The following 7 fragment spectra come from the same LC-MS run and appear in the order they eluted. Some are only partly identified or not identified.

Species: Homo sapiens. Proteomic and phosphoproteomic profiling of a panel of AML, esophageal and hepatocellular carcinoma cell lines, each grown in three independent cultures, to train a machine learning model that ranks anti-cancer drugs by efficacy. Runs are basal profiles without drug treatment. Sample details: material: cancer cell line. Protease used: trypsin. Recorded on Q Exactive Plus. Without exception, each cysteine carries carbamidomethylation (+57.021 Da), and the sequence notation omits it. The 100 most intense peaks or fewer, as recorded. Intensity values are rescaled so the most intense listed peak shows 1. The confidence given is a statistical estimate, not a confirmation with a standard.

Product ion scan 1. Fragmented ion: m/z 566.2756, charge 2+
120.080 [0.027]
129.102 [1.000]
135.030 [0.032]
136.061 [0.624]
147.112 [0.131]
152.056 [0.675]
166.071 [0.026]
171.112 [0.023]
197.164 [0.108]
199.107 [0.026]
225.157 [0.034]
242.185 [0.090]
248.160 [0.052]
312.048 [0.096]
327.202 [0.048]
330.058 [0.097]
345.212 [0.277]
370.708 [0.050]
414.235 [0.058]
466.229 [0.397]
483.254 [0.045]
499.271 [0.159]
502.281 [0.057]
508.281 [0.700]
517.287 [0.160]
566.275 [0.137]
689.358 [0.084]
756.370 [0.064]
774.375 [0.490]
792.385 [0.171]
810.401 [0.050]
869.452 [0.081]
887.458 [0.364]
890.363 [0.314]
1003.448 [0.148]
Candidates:
* KLGFSSS[+79.9663]PTK (confidence 80%)
* KLGFS[+79.9663]SSPTK (confidence 10%)
* KLGFSS[+79.9663]SPTK (confidence 10%)
Species: Homo sapiens
Precursor neutral mass: 1130.537 Da
Fragment matches for the first candidate:
  120.080 imm(F)
  129.102 y1-H2O
  147.112 y1
  225.157 b2-NH3
  242.185 b2
  248.160 y2
  327.202 y3-H2O
  345.212 y3
  414.235 y4-H3PO4
  517.287 precursor-H3PO4^2
  566.275 precursor^2
  689.358 b7-H3PO4
  792.385 y8-H3PO4
  887.458 b9-H3PO4
  890.363 y8
  1003.448 y9

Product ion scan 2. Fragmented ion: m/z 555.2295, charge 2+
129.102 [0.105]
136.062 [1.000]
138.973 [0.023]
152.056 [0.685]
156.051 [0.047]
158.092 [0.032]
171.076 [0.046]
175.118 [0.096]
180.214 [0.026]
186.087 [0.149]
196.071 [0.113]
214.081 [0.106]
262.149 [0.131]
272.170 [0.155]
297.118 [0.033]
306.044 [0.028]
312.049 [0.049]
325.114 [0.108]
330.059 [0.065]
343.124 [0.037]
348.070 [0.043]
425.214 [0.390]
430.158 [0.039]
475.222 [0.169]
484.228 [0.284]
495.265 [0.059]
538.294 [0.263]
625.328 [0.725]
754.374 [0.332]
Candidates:
* TS[+79.9663]SESIYSR (confidence 65%)
* T[+79.9663]SSESIYSR (confidence 25%)
* TSS[+79.9663]ESIYSR (confidence 5%)
Species: Homo sapiens
Precursor neutral mass: 1108.444 Da
Fragment matches for the first candidate:
  158.092 y1-NH3
  171.076 b2-H3PO4
  175.118 y1
  262.149 y2
  425.214 y3
  538.294 y4
  625.328 y5
  754.374 y6

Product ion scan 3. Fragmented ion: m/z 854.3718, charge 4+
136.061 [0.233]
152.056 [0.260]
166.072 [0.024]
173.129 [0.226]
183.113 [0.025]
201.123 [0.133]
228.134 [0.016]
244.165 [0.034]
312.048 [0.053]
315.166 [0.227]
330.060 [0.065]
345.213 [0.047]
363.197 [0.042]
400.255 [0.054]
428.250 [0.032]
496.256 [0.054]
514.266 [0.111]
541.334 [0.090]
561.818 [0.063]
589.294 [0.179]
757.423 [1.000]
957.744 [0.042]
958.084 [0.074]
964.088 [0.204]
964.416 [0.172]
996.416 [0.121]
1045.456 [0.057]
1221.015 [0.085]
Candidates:
* SLNIPVNHGPQEESCGSSQLHENSGS[+79.9663]PETSR (confidence 45%)
* SLNIPVNHGPQEESCGSSQLHENS[+79.9663]GSPETSR (confidence 10%)
* none of these (confidence 45%)
Precursor neutral mass: 3413.458 Da
Fragment matches for the first candidate:
  173.129 a2
  183.113 b2-H2O
  201.123 b2
  315.166 b3
  363.197 y3
  400.255 a4
  428.250 b4
  589.294 y5
  996.416 y27^3
  1045.456 y10-H3PO4

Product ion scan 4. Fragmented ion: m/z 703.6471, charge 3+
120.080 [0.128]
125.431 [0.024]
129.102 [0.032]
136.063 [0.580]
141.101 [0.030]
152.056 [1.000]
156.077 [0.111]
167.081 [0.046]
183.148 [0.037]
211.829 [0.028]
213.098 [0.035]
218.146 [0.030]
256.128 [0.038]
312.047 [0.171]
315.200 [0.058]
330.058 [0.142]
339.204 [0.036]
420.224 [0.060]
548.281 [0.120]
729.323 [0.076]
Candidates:
* SS[+79.9663]PIAQPASSFQVETASQGH (confidence 25%)
* SSPIAQPASS[+79.9663]FQVETASQGH (confidence 10%)
* SSPIAQPAS[+79.9663]SFQVETASQGH (confidence 10%)
* S[+79.9663]SPIAQPASSFQVETASQGH (confidence 10%)
* none of these (confidence 45%)
Precursor neutral mass: 2107.919 Da
Fragment matches for the first candidate:
  120.080 imm(F)
  156.077 y1
  213.098 y2
  729.323 y7

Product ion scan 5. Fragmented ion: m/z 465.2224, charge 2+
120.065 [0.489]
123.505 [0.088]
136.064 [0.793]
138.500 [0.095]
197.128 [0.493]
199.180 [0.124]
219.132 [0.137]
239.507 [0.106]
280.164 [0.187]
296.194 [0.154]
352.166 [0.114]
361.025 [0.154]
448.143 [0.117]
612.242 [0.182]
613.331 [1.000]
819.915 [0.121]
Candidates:
* AYT[+79.9663]PVVVT (confidence 80%)
* none of these (confidence 20%)
Precursor neutral mass: 928.430 Da
Fragment matches:
  120.065 y1
  197.128 int PV
  219.132 y2
  296.194 int PVV
  612.242 b5
  613.331 b6-H3PO4

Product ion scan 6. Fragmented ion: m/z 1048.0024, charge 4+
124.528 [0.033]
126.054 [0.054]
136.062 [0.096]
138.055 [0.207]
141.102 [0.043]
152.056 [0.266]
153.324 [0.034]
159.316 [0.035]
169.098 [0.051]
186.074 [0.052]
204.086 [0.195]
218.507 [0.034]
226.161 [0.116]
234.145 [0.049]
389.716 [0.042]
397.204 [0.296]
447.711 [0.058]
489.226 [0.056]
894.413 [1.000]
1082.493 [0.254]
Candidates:
* EEFIEVFHELCTRPEIY[+79.9663]FLLVQFSSN[+0.9840]KEFLDTK (confidence 20%)
* TELSGYPRKDSLTYWSFEETPQVWSHGPQRPPCPR (confidence 15%)
* none of these (confidence 65%)
Precursor neutral mass: 4187.980 Da
Fragment matches for the first candidate:
  894.413 b7

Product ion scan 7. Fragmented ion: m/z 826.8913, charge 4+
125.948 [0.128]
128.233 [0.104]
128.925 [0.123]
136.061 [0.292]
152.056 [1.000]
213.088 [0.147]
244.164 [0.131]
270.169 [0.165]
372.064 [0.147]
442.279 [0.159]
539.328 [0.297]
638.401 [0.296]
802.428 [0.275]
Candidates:
* AAPPPDS[+79.9663]PPAEDVYDVPPPAPDLYDVPPGLR (confidence 30%)
* AAPPPDSPPAEDVY[+79.9663]DVPPPAPDLYDVPPGLR (confidence 25%)
* none of these (confidence 45%)
Precursor neutral mass: 3303.536 Da
Fragment matches for the first candidate:
  270.169 y5^2
  442.279 y4
  539.328 y5
  638.401 y6
  802.428 y15^2